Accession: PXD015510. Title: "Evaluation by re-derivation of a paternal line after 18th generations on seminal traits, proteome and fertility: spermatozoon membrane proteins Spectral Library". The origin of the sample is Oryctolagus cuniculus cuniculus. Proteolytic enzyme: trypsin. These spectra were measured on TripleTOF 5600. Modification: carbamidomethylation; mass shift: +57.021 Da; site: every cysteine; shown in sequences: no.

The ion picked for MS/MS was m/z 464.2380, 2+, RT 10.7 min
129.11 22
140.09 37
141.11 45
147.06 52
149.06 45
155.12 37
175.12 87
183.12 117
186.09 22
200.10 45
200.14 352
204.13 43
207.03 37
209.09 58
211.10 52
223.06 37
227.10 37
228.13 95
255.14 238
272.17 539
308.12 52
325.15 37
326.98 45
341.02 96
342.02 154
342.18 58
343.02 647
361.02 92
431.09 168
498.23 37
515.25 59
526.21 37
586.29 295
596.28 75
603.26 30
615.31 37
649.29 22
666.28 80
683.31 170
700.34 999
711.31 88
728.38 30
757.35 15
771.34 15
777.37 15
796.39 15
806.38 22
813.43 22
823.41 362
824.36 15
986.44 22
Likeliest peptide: NLNANEPR
Conf.: 0.99
Elemental formula: C37H62N14O14
Calculated mass: 926.4570 Da
Mass error: +4.8 ppm
Cleavages seen: 5 of 7
Measured neutral mass: 926.461 Da
Interpreted peaks: imm. R 129.11 | internal NA 186.09 | a2+ 200.14 | internal EP-H2O 209.09 | b2-NH3+ 211.10 | internal EP 227.10 | b2+ 228.13 | y2-NH3+ 255.14 | y2+ 272.17 | b3-NH3+ 325.15 | b3+ 342.18 | y4-NH3+ 498.23 | y4+ 515.25 | y5+ 586.29 | y6-NH3+ 683.31 | y6+ 700.34 | y7-NH3+ 796.39 | y7+ 813.43